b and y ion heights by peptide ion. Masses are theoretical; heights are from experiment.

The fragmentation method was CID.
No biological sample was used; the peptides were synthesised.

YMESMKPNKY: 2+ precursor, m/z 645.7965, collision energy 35
(182.081; 3) y1+
(295.111; 472) b2+
(310.176; 120) y2+
(325.187; 2) y5++
(424.154; 290) b3+
(424.219; 290) y3+
(434.191; 84) b7++
(434.223; 84) y7++
(491.212; 2) b8++
(498.745; 386) y8++
(511.186; 113) b4+
(521.272; 699) y4+
(555.260; 287) b9++
(564.265; 964) y9++
(649.367; 22) y5+
(770.321; 110) b6+
(780.407; 273) y6+
(867.374; 780) b7+
(867.439; 780) y7+
(981.417; 145) b8+
(996.482; 999) y8+
(1109.512; 92) b9+
(1127.522; 64) y9+

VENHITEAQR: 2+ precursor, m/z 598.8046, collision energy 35
(175.119; 30) y1+
(229.118; 50) b2+
(297.156; 3) b5++
(303.178; 51) y2+
(343.161; 28) b3+
(359.198; 1) y6++
(374.215; 342) y3+
(412.201; 3) b7++
(427.728; 295) y7++
(447.719; 9) b8++
(480.220; 312) b4+
(484.749; 999) y8++
(503.257; 201) y4+
(549.270; 122) y9++
(593.304; 108) b5+
(604.305; 937) y5+
(694.352; 67) b6+
(717.389; 858) y6+
(823.394; 121) b7+
(854.448; 248) y7+
(894.432; 46) b8+
(968.491; 145) y8+
(1022.490; 64) b9+
(1097.533; 7) y9+

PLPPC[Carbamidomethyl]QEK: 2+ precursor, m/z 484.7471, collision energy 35
(147.113; 2) y1+
(211.144; 211) b2+
(276.155; 1) y2+
(282.626; 1) y4++
(308.197; 7) b3+
(379.679; 999) y6++
(404.214; 1) y3+
(405.250; 1) b4+
(436.221; 14) y7++
(564.245; 2) y4+
(565.280; 2) b5+
(661.297; 32) y5+
(693.339; 1) b6+
(758.350; 839) y6+
(822.381; 4) b7+
(871.434; 2) y7+

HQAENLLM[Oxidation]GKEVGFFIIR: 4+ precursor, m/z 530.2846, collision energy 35
(169.085; 3) b3++
(175.119; 27) y1+
(201.147; 27) y3++
(266.125; 4) b2+
(274.681; 160) y4++
(288.203; 173) y2+
(290.627; 20) b5++
(337.162; 5) b3+
(347.169; 135) b6++
(348.216; 174) y5++
(370.222; 4) y9+++
(376.726; 48) y6++
(380.194; 6) b10+++
(401.287; 369) y3+
(403.711; 273) b7++
(423.208; 32) b11+++
(426.261; 20) y7++
(438.241; 103) y11+++
(456.231; 36) b12+++
(466.204; 45) b4+
(475.238; 174) b13+++
(475.936; 240) y12+++
(477.229; 98) b8++
(513.630; 94) y13+++
(524.261; 27) b14+++
(548.355; 404) y4+
(551.645; 12) y14+++
(554.829; 10) y9++
(569.787; 18) b10++
(580.247; 112) b5+
(583.340; 86) y10++
(594.659; 10) y15+++
(610.978; 165) b16+++
(618.338; 40) y16+++
(634.309; 194) b11++
(648.673; 83) b17+++
(656.858; 999) y11++
(683.843; 181) b12++
(693.331; 295) b6+
(695.424; 125) y5+
(712.354; 796) b13++
(713.400; 297) y12++
(752.445; 75) y6+
(785.888; 607) b14++
(806.416; 29) b7+
(826.963; 6) y14++
(851.514; 9) y7+
(859.422; 134) b15++
(891.485; 1) y15++
(915.964; 12) b16++
(927.003; 1) y16++
(953.451; 19) b8+
(972.506; 1) b17++
(980.556; 1) y8+
(1010.472; 1) b9+
(1165.673; 1) y10+
(1312.708; 1) y11+